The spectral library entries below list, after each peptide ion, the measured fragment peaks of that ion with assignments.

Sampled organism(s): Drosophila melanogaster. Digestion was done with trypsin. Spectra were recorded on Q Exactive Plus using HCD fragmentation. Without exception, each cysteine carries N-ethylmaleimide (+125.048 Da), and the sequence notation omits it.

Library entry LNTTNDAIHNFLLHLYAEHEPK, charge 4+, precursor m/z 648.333
[
183.113 [241]
200.140 [117] (a2)
201.124 [65]
211.108 [222] (b2-NH3)
216.098 [74]
221.092 [417]
226.155 [128] (y2-H2O)
228.134 [503] (b2)
244.166 [584] (y2)
267.109 [82]
274.188 [67]
275.139 [65]
285.156 [104]
320.161 [193] (y5^2+)
337.187 [80]
355.198 [80] (y3-H2O)
373.256 [184]
448.220 [158]
479.280 [266]
488.284 [302]
510.267 [71] (y4)
562.280 [105] (y9^2+)
583.300 [104] (y14^3+)
595.290 [87]
601.367 [465]
615.810 [127]
616.058 [76]
630.253 [89]
635.321 [64]
644.075 [107] (precursor-NH3^4+)
644.325 [83] (precursor-NH3^4+ isotope)
644.678 [77] (y16^3+)
683.352 [69]
695.366 [79]
700.436 [629]
710.347 [112] (y6)
721.032 [122] (y18^3+)
721.367 [214] (y18^3+ isotope)
754.716 [217] (y19^3+)
782.393 [65]
788.398 [386] (y20^3+)
792.429 [88]
805.918 [107] (y13^2+)
814.732 [89]
820.411 [73]
820.740 [253]
826.413 [145] (y21^3+)
847.504 [1000]
873.410 [331] (y7)
874.453 [265] (y14^2+)
930.991 [107] (y15^2+)
958.539 [133]
966.509 [126] (y16^2+)
975.563 [586]
986.492 [207] (y8)
1009.994 [65]
1024.022 [92] (y17^2+)
1060.512 [94]
1081.046 [151] (y18^2+)
1109.527 [71]
1118.036 [66]
1123.553 [103] (y9)
1131.666 [136]
1132.072 [68]
]
ID confidence: 0.99

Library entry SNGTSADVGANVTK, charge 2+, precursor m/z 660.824
[
97.168 [103]
129.102 [166] (y1-H2O)
147.113 [147] (y1)
157.061 [169]
159.076 [84] (internal GT)
173.129 [419] (internal VT-CO)
174.087 [75] (a2)
175.119 [93]
185.056 [165] (b2-NH3)
201.123 [202] (internal VT)
202.082 [782] (b2)
228.098 [76]
230.078 [70]
232.140 [91]
241.093 [125] (b3-H2O)
242.077 [110] (b3-NH3)
244.165 [68]
248.160 [294] (y2)
259.104 [293] (b3)
297.120 [64]
314.147 [63]
315.129 [144]
325.114 [109]
342.142 [228] (b4-H2O)
343.125 [92] (b4-NH3)
347.229 [86] (y3)
360.151 [133] (b4)
376.126 [61]
394.137 [69]
412.147 [137]
429.173 [79] (b5-H2O)
430.193 [67]
461.272 [108] (y4)
483.185 [78]
503.252 [83]
529.266 [61]
532.310 [100] (y5)
551.281 [114] (y12-H2O^2+)
560.275 [274]
564.204 [61]
575.326 [84]
589.286 [93]
589.330 [867] (y6)
590.781 [60]
591.285 [74]
616.304 [68]
621.289 [71]
622.314 [75]
625.294 [71]
628.827 [62]
634.299 [158]
642.814 [216]
643.311 [308]
651.823 [265] (precursor-H2O^2+)
652.315 [199] (precursor-NH3^2+)
688.399 [396] (y7)
744.680 [61]
775.443 [90]
803.427 [715] (y8)
874.465 [479] (y9)
943.477 [70] (y10-H2O)
961.494 [1000] (y10)
1062.545 [245] (y11)
1119.563 [610] (y12)
]
ID confidence: 0.99

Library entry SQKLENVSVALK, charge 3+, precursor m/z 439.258
[
97.169 [75]
98.061 [35]
101.071 [44] (imm. Q)
102.055 [89] (imm. E)
105.066 [245]
110.072 [121]
120.081 [106]
129.102 [527] (y1-H2O)
130.086 [210] (y1-NH3)
136.076 [106]
147.113 [447] (y1)
151.087 [45]
157.134 [59]
159.113 [133] (internal VS-CO)
171.113 [37] (internal VA)
173.128 [47]
175.119 [87]
181.061 [98]
186.124 [65]
187.108 [129] (internal VS)
199.072 [54] (b2-NH3)
201.124 [86]
216.098 [247] (b2)
229.119 [41]
230.081 [45]
240.134 [42] (internal SVA-H2O)
242.187 [63] (y2-H2O)
243.080 [39]
251.150 [41]
258.145 [329] (internal SVA)
260.197 [365] (y2)
288.203 [41]
331.234 [419] (y3)
342.171 [92] (b6-NH3^2+)
343.234 [45]
350.685 [57] (b6^2+)
369.195 [47]
371.229 [111] (internal KLE)
377.708 [83]
386.222 [91]
401.287 [42]
430.303 [319] (y4)
433.584 [40] (precursor-NH3^3+)
457.278 [91] (b4)
468.246 [59]
485.272 [53] (internal KLEN)
506.276 [65]
517.335 [1000] (y5)
529.344 [42]
542.326 [64] (y10-NH3^2+)
550.838 [195] (y10^2+)
552.243 [35]
569.376 [46]
586.319 [90] (b5)
606.357 [69] (y11-NH3^2+)
616.402 [142] (y6)
619.361 [63]
655.342 [49]
665.327 [47]
683.337 [141] (b6-NH3)
700.363 [332] (b6)
730.446 [88] (y7)
799.432 [42] (b7)
972.576 [57] (y9)
]
ID confidence: 0.99

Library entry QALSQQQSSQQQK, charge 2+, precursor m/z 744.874
[
105.572 [96]
118.724 [92]
122.899 [94]
147.113 [209] (y1)
172.108 [97] (a2)
182.094 [115] (b2-H2O)
200.103 [336] (b2)
201.124 [123] (internal LS)
213.897 [92]
216.098 [156] (internal SQ)
256.400 [135]
275.172 [151] (y2)
296.161 [219] (b3-NH3)
299.062 [363]
301.060 [156]
313.187 [446] (b3)
337.823 [104]
361.026 [125]
386.203 [106] (y3-NH3)
403.231 [173] (y3)
417.038 [125]
438.435 [114]
502.675 [118]
614.923 [104]
618.321 [267] (y5)
619.441 [106]
645.328 [141] (y11^2+)
657.820 [108]
705.355 [461] (y6)
735.354 [112]
735.869 [1000] (precursor-H2O^2+)
812.783 [104]
833.407 [228] (y7)
888.127 [95]
944.450 [229] (y8-NH3)
961.472 [295] (y8)
1044.334 [111]
1082.800 [128]
1107.671 [117]
1116.496 [125]
1176.567 [521] (y10)
1289.647 [158] (y11)
1308.428 [121]
1536.465 [108]
]
ID confidence: 0.99